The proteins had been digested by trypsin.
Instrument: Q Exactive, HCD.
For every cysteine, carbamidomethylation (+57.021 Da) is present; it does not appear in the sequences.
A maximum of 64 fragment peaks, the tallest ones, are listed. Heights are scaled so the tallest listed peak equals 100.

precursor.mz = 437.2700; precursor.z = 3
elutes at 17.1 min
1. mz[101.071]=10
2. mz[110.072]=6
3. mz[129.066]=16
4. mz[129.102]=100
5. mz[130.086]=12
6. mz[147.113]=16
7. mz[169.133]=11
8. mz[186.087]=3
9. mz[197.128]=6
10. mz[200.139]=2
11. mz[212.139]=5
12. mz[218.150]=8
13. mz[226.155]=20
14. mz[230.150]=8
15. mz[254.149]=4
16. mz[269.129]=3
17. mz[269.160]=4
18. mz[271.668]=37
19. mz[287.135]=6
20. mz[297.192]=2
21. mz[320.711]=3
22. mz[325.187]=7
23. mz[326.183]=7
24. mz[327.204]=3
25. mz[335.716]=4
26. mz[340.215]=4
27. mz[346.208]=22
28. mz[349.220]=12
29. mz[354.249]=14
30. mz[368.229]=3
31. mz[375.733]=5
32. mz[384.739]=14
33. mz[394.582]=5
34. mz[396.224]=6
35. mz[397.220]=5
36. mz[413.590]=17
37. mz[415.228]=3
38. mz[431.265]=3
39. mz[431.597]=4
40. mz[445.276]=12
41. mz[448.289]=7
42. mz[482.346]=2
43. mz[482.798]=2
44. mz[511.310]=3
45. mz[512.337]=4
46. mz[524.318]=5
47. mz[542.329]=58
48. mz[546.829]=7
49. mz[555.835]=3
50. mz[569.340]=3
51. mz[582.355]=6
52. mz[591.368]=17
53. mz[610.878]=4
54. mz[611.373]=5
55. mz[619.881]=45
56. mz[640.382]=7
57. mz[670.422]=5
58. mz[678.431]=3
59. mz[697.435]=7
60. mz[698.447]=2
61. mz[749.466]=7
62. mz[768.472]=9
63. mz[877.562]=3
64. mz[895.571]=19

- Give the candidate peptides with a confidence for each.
  AGGTKPKKPVGAAK - confident

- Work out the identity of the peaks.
  a_2 (101.071); b_2 (129.066); y_1-H2O (129.102); y_1-NH3 (130.086); y_1 (147.113); int PV-CO (169.133); b_3 (186.087); int PV (197.128); y_2-H2O (200.139); int TK-H2O (212.139); y_2 (218.150); int KP (226.155); int TK (230.150); int PVG (254.149); y_6²⁺ (271.668); b_4 (287.135); int PVGA (325.187); y_7-NH3²⁺ (327.204); y_7²⁺ (335.716); y_4 (346.208); int KPK (354.249); b_8-H2O²⁺ (375.733); b_8²⁺ (384.739); y_12³⁺ (394.582); int PVGAA (396.224); b_5-H2O (397.220); y_13³⁺ (413.590); b_5 (415.228); precursor-H2O³⁺ (431.265); precursor-NH3³⁺ (431.597); y_5 (445.276); y_9²⁺ (448.289); int KPKK (482.346); b_10²⁺ (482.798); b_11²⁺ (511.310); y_10²⁺ (512.337); y_6 (542.329); b_12²⁺ (546.829); y_12²⁺ (591.368); y_13-H2O²⁺ (610.878); y_13-NH3²⁺ (611.373); y_13²⁺ (619.881); b_7 (640.382); y_7 (670.422); b_8 (768.472); y_9 (895.571)